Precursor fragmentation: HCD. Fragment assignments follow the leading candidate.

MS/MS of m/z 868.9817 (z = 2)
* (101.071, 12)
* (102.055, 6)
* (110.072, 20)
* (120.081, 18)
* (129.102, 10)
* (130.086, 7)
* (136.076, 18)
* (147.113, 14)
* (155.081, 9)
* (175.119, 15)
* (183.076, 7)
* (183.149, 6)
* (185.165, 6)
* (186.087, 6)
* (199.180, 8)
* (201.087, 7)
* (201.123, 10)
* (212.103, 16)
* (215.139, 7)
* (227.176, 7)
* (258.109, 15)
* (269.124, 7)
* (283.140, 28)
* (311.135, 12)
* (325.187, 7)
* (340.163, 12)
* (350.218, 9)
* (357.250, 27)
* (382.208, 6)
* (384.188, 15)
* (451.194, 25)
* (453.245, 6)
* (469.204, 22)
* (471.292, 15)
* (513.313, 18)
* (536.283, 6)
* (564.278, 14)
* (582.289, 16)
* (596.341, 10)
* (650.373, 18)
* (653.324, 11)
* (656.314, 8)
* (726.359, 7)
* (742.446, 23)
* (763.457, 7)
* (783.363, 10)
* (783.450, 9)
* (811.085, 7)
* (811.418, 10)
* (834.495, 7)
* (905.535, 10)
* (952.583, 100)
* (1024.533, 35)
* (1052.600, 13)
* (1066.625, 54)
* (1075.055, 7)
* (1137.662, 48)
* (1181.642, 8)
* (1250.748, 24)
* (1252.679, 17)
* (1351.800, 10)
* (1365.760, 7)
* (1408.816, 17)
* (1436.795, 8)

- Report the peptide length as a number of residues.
  Its length is 18 residues.

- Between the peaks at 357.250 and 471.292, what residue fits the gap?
  With a residue mass of 114.043, asparagine (N) matches the gap of 114.042.

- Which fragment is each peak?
  147.11  y1 +K
357.25  y3 +PL
471.29  y4 +N
742.45  y7 +GTL
952.58  y9 +PL
1066.63  y10 +N
1137.66  y11 +A
1250.75  y12 +L
1351.80  y13 +T
1408.82  y14 +G
201.09  b2 +EA
258.11  b3 +G
129.10  y1-18
130.09  y1-17
183.08  b2-18
311.14  b4-18
469.20  b6-18
582.29  b7-18
653.32  b8-18
102.06  a1
186.09  internal AN
212.10  internal NP
215.14  internal TL
283.14  internal ANP
325.19  internal NPL
382.21  internal NPLG
596.34  internal PLGTLN

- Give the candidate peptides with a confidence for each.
  EAGAGTLANPLGTLNPLK 99%